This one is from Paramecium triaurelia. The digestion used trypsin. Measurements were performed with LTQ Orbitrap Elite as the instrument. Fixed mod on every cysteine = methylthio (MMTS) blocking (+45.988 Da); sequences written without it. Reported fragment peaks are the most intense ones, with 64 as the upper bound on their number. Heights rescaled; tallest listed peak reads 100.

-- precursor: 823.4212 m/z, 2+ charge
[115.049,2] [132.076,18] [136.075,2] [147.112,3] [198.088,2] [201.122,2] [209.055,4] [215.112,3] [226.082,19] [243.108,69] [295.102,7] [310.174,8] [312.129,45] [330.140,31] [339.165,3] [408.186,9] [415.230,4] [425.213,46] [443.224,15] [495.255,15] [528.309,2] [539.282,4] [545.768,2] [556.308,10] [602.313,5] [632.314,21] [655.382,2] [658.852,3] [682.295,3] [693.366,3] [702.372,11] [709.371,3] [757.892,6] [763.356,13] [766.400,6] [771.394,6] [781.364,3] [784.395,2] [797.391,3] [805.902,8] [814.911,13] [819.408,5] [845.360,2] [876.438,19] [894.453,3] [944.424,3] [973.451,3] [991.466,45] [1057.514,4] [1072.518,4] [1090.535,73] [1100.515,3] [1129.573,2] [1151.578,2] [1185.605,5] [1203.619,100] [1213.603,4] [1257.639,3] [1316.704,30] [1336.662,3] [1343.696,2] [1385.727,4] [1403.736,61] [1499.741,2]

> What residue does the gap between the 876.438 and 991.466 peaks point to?
The gap comes to 115.028. The residue that fits is aspartate (D), residue mass 115.027.

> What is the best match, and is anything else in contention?
NQSIIVDLMHGQYK
How sure: high, 99%
Close rivals: n/a

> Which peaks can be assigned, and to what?
136.075 Imm-Y | 147.112 y1 | 201.122 SI internal | 215.112 a2 | 226.082 b2-NH3 | 243.108 b2 | 310.174 y2 | 312.129 b3-H2O | 330.140 b3 | 415.230 a4 | 425.213 b4-H2O | 443.224 b4 | 495.255 y4 | 528.309 a5 | 539.282 b5-NH3 | 545.768 y9(2+) | 556.308 b5 | 602.313 y10(2+) | 632.314 y5 | 655.382 b6 | 658.852 y11(2+) | 693.366 y12-H2O(2+) | 702.372 y12(2+) | 757.892 y13-NH3(2+) | 763.356 y6 | 766.400 y13(2+) | 814.911 parent-NH3(2+) | 876.438 y7 | 973.451 y8-H2O | 991.466 y8 | 1072.518 y9-H2O | 1090.535 y9 | 1151.578 b10 | 1185.605 y10-H2O | 1203.619 y10 | 1316.704 y11 | 1336.662 b12 | 1385.727 y12-H2O | 1403.736 y12 | 1499.741 b13

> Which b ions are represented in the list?
b2, b3, b4, b5, b6, b10, b12 and b13.

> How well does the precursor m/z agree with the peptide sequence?
The calculated m/z equals 823.4220; accordingly, the error equals -0.9 ppm.

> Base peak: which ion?
Ion y10 is the peak at m/z 1203.619: the last 10 residues (IVDLMHGQYK), charge 1+.